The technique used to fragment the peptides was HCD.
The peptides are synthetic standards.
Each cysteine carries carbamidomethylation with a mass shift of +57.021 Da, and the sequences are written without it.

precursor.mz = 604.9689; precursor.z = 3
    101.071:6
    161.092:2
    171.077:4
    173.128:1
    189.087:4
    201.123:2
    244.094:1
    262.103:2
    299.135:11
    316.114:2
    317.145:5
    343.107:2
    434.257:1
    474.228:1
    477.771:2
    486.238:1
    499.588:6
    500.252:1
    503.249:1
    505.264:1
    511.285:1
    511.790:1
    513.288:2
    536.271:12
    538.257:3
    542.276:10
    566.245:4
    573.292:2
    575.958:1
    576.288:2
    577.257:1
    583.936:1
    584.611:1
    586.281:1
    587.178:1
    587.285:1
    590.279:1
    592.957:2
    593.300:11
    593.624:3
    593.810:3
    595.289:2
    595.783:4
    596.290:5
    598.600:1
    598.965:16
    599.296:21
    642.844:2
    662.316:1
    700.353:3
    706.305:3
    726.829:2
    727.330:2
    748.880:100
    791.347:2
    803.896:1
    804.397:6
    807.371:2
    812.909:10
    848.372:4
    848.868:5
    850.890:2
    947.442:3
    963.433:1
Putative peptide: STQPDVCASPQEKPLR 0.99
Mods: only the fixed ones; Elemental formula: C75H125N23O27S; Calculated mass: 1811.8836 Da; Precursor error: +0.7 ppm; Backbone bonds with an ion: 9 of 15; Measured neutral mass: 1811.885 Da
Fragment assignments: 101.071 -> imm. Q | 161.092 -> a2 | 171.077 -> b2-H2O | 189.087 -> b2 | 299.135 -> b3-H2O | 317.145 -> b3 | 434.257 -> y7++ | 477.771 -> y8++ | 499.588 -> y13+++ | 513.288 -> y9++ | 542.276 -> y14+++ | 575.958 -> y15+++ | 576.288 -> y15+++ M+1 | 593.300 -> y10++ | 598.965 -> parent-H2O+++ | 599.296 -> parent-NH3+++ | 642.844 -> y11++ | 700.353 -> y12++ | 706.305 -> b13-NH3++ | 748.880 -> y13++ | 803.896 -> y14-H2O++ | 804.397 -> y14-NH3++ | 812.909 -> y14++